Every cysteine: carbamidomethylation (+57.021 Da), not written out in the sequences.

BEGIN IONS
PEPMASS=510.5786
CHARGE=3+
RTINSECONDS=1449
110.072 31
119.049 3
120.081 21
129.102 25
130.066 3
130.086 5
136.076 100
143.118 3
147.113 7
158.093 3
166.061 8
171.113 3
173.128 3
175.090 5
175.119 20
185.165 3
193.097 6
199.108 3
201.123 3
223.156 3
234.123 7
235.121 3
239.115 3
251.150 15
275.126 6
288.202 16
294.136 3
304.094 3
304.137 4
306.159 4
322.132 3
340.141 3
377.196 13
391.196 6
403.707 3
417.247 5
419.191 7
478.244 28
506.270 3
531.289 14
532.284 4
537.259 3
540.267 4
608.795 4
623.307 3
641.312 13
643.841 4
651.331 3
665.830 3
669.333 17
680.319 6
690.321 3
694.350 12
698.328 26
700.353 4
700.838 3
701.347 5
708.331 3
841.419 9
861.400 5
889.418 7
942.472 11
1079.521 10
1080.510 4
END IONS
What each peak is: y1 (175.119), y2 (306.159), y3 (377.196), y4 (478.244), y5 (641.312), y6 (698.328), b2 (251.150), b5 (506.270), b6 (669.333), b8 (889.418), y1-NH3 (158.093), y6-H2O (680.319), a2 (223.156), internal PT-CO (171.113), internal PT (199.108), internal HP (235.121), internal PTGY (419.191), imm. H (110.072), imm. Y (136.076)
Peptide call: IHPTGYYGYTAMR (secure, 99%)
Modifications: none
Formula: C70H100N18O19S
Monoisotopic mass: 1528.7133 Da
Precursor error: +0.4 ppm
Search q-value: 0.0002
Observed mass: 1528.714 Da

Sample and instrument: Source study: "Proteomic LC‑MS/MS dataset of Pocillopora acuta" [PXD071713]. Material from Pocillopora acuta was analysed. Digestion protease: trypsin. The instrument was Q Exactive HF, and the fragmentation method was HCD.